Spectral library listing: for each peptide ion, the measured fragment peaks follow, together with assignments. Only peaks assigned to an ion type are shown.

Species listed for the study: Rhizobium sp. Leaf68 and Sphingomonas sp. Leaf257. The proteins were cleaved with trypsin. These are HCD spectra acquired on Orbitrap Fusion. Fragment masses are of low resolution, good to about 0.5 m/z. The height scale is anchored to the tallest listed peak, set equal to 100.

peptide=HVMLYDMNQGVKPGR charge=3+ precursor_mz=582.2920
136.02   13.6 "imm Y"
175.18   15.2 "y1"
209.13   100.0 "a2"
237.16   74.1 "b2"
307.28   7.0 "y6^2"
312.25   5.8 "y3-NH3"
329.24   96.7 "y3"
350.19   20.0 "b3-H2O"
368.22   15.8 "b3"
428.41   13.8 "y8^2"
457.31   38.3 "y4"
458.22   10.4 "y4+i"
481.25   21.0 "b4"
482.33   5.7 "b4+i"
493.80   24.2 "y9^2 or b8-H2O^2"
551.40   11.5 "y10^2"
556.37   11.9 "y5"
576.58   10.2 "parent-H2O^3"
613.43   62.1 "y6"
614.42   15.0 "y6+i"
623.98   7.5 "y11-H2O^2"
632.97   38.6 "y11^2"
644.33   13.1 "b5"
689.53   30.4 "y12^2"
741.40   18.1 "y7 or b6-H2O"
755.08   91.6 "y13^2"
759.36   28.5 "b6"
760.35   12.2 "b6+i"
804.68   20.9 "y14^2"
855.53   13.0 "y8"
856.46   6.7 "y8+i"
890.32   11.0 "b7"
986.54   8.9 "y9"
1004.40   5.2 "b8"
1101.62   8.6 "y10"
Confidence in the match: 99%

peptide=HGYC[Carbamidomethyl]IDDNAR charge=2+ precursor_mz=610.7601
136.15   33.6 "imm Y"
167.10   12.4 "a2"
175.10   34.4 "y1"
195.07   100.0 "b2"
340.10   53.1 "b3-H2O"
358.14   28.6 "b3"
360.20   47.4 "y3"
475.25   51.8 "y4"
518.15   18.7 "b4"
523.86   10.7 "b9^2"
590.16   31.8 "y5"
601.88   72.8 "parent-H2O^2"
631.31   15.9 "b5"
703.33   19.5 "y6"
746.37   13.7 "b6"
861.36   19.7 "b7"
863.42   55.3 "y7"
864.32   13.6 "y7+i"
1026.51   65.6 "y8"
1027.53   19.1 "y8+i"
1083.42   93.2 "y9"
1084.38   33.7 "y9+i"
Confidence in the match: 99%

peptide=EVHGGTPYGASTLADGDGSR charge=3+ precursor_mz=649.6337
175.10   10.5 "y1"
319.24   38.0 "y3"
421.34   8.9 "b8^2"
446.24   7.6 "y9^2"
449.87   26.6 "b9^2"
491.19   45.6 "y5"
492.17   11.1 "y5+i"
563.32   17.1 "b6-H2O"
570.46   14.5 "b12-H2O^2"
579.35   8.1 "b12^2"
581.28   13.6 "b6"
606.23   49.0 "y6"
607.33   15.4 "y6+i"
635.41   16.7 "y13^2"
677.34   100.0 "y7"
678.23   28.8 "y7+i"
790.39   28.8 "y8"
841.44   12.3 "b8"
880.38   11.7 "b9-H2O"
891.36   15.2 "y9"
898.46   20.2 "b9"
969.43   16.1 "b10"
978.57   10.4 "y10"
Confidence in the match: 99%